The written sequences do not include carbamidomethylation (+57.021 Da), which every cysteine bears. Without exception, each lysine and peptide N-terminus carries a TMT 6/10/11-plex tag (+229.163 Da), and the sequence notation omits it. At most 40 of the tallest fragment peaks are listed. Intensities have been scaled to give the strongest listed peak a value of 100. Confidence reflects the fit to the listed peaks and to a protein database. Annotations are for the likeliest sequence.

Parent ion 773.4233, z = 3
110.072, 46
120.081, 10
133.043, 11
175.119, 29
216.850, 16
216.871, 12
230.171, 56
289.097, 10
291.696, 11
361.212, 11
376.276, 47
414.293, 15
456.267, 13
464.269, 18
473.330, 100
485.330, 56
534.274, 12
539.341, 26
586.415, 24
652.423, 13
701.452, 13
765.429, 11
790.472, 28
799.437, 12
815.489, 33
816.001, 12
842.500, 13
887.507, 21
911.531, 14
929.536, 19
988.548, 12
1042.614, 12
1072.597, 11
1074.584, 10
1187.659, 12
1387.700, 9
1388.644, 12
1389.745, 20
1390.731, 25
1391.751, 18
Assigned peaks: 376.276 is y1 +K, 473.330 is y2 +P, 586.415 is y3 +L, 701.452 is y4 +D, 887.507 is y6 +GE, 988.548 is y7 +T, 1389.745 is y10 +LCQ, 414.293 is b2 +AI, 485.330 is b3 +A, 842.500 is b6 +PPY, 929.536 is b7 +S, 1042.614 is b8 +L, 911.531 is b7-18, 289.097 is int. CQ, 133.043 is imm C(cam), 230.171 is tag ion
Peptide matches:
1) AIAPPYSLCQTGEDLPK	0.99
Modified residues: only the fixed ones; Elemental formula: C98[13C]8H170N22[15N]2O31S; Calculated mass: 2317.2394 Da; Error: +3.8 ppm; Share of listed intensity explained: 52%; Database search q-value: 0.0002; Precursor neutral mass: 2317.248 Da

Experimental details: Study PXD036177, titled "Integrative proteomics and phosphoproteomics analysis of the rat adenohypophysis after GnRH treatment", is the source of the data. The sample comes from Rattus norvegicus. Experimental condition: material: adenohypophysis; multiplexed conditions: negative control and GnRH (gonadorelin) treated. Proteins were digested with trypsin. How were the spectra acquired? On Q Exactive HF, using HCD.